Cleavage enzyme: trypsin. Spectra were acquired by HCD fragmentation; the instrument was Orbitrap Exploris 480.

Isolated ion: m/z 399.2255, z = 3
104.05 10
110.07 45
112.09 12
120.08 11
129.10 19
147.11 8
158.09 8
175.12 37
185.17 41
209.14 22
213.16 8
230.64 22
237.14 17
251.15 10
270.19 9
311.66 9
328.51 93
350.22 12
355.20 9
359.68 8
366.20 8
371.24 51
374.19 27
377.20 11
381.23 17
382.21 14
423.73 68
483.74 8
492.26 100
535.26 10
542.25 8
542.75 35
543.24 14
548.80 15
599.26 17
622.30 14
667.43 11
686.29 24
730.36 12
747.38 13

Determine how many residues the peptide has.
10 residues long.

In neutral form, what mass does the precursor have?
1194.655 Da, found by subtracting 1.00728 from the m/z and multiplying the difference by 3.

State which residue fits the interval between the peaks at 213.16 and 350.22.
That is a gap of 137.06, so it matches histidine (H) (residue mass 137.06).

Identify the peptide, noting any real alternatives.
#1 VIHVSAEERR, very high, 99%

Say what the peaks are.
y1 at 175.12, y3++ at 230.64, y6 at 747.38, y6++ at 374.19, y7++ at 423.73, y8++ at 492.26, y8+++ at 328.51, y9++ at 548.80, y9+++ at 366.20, b2 at 213.16, b3 at 350.22, y1-NH3 at 158.09, y6-NH3 at 730.36, y8-NH3++ at 483.74, a2 at 185.17, int. HV-CO at 209.14, int. HV at 237.14, int. IH at 251.15, imm(H) at 110.07, imm(R-NH3) at 112.09